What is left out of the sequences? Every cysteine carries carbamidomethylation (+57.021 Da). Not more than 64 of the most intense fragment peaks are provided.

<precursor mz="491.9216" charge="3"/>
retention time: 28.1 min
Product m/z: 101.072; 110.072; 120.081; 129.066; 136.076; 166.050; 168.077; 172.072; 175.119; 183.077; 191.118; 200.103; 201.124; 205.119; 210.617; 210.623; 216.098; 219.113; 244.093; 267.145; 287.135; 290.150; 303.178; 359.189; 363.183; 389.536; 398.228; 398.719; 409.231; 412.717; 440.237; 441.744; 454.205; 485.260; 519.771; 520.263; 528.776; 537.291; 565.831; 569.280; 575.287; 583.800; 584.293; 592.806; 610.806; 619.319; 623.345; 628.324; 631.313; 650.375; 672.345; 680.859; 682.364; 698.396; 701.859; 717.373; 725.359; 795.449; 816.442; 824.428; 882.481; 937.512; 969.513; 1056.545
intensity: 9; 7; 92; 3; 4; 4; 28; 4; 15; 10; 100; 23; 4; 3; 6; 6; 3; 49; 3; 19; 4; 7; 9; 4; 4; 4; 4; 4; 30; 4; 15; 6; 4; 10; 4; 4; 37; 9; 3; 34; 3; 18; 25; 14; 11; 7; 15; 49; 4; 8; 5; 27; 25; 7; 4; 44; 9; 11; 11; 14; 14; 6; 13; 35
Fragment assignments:
175.119: y1 +R
303.178: y2 +Q
440.237: y3 +H
569.280: y4 +E
682.364: y5 +I
795.449: y6 +L
398.228: y6^2
882.481: y7 +S
441.744: y7^2
969.513: y8 +S
485.260: y8^2
1056.545: y9 +S
528.776: y9^2
592.806: y10^2 +Q
628.324: y11^2 +A
701.859: y12^2 +F
219.113: b2 +AF
290.150: b3 +A
519.771: y9-H2O^2
520.263: y9-NH3^2
583.800: y10-H2O^2
584.293: y10-NH3^2
619.319: y11-H2O^2
191.118: a2
200.103: int. AQ
201.124: int. SL
216.098: int. QS
287.135: int. AQS
101.072: immonium Q
110.072: immonium H
120.081: immonium F
Sequence: AFAQSSSLIEHQR (prob. 99%)
Modified residues: none
Mass error: +3.9 ppm
Explained intensity: 67%
Cleavages seen: 12 of 12
Protein match: Zinc finger and SCAN domain-containing protein 22 (ZSCAN22, P10073)
Location: 444-456
Protein's organism: Homo sapiens

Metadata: Origin (species): Homo sapiens. Conditions of this sample: strain: U2OS; material: cells; method: Q Exactive HF; fraction: F4. Proteolysis was carried out with trypsin. Precursors were fragmented using HCD.